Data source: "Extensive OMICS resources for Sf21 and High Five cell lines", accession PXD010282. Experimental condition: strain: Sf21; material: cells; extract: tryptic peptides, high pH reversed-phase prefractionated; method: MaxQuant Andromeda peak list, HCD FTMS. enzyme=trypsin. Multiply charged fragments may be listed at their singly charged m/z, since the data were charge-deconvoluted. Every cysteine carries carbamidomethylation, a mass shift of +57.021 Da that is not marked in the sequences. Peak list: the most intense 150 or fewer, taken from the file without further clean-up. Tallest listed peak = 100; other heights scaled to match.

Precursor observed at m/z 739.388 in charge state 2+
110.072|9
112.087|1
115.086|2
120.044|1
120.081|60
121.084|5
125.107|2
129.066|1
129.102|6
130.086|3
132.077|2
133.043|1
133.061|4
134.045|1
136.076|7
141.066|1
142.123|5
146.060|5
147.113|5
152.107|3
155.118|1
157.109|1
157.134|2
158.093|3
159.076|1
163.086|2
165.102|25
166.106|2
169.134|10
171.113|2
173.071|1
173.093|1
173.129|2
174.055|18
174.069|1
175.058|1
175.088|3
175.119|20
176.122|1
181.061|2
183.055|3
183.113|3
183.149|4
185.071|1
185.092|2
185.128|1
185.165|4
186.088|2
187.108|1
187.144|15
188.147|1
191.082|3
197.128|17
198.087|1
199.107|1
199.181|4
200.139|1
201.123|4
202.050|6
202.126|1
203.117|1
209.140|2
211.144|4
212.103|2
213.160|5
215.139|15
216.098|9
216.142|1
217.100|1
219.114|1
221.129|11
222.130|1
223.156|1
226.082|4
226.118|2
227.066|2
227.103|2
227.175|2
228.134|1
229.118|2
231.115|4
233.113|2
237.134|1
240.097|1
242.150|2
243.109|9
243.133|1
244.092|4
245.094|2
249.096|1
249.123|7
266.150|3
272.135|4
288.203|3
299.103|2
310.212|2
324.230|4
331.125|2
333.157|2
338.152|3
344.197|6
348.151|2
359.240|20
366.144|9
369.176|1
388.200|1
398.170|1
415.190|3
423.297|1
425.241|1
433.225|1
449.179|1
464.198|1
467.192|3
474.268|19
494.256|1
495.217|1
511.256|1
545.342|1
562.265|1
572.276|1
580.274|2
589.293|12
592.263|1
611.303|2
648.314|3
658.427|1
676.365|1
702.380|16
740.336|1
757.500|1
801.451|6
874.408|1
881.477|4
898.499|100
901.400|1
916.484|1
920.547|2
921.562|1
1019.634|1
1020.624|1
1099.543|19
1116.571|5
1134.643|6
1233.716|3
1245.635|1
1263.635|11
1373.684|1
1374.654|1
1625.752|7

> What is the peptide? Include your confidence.
LTFW[+31.9898]PVIDDAIR
Confidence: 90%

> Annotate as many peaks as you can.
y8 (898.499), imm. F (120.081), y1 (175.119), y3 (359.240), y9-NH3 (1099.543), y4 (474.268), b2-H2O (197.128), y6 (702.380), a2 (187.144), b2 (215.139), y5 (589.293), y10 (1263.635), TF-CO internal (221.129), FW[+31.9898] internal (366.144), TF internal (249.123), b3-H2O (344.197), y7 (801.451), VI internal (213.160), imm. F 13C (121.084), y9 (1116.571), ID-CO internal (201.123), VI-CO internal (185.165), y8-NH3 (881.477), TF-H2O internal (231.115), TFW[+31.9898] internal (467.192), FW[+31.9898]-CO internal (338.152), y1-NH3 (158.093), y2 (288.203), AI-CO internal (157.134), ID internal (229.118), b4 (580.274), PVIDDA internal (611.303), PVI internal (310.212), TFW[+31.9898]-H2O internal (449.179), AI internal (185.128), b4-H2O (562.265), a2 13C (188.147), PVID internal (425.241), TF-CO internal 13C (222.130), imm. R-NH3 (112.087), ID-CO internal 13C (202.126), y1 13C (176.122), b2 13C (216.142), y10-H2O (1245.635), y1-H2O (157.109)

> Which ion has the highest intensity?
Assignment for m/z 898.499: y8, i.e. the last 8 residues (PVIDDAIR), charge 1+.

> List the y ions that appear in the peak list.
y1, y2, y3, y4, y5, y6, y7, y8, y9 and y10.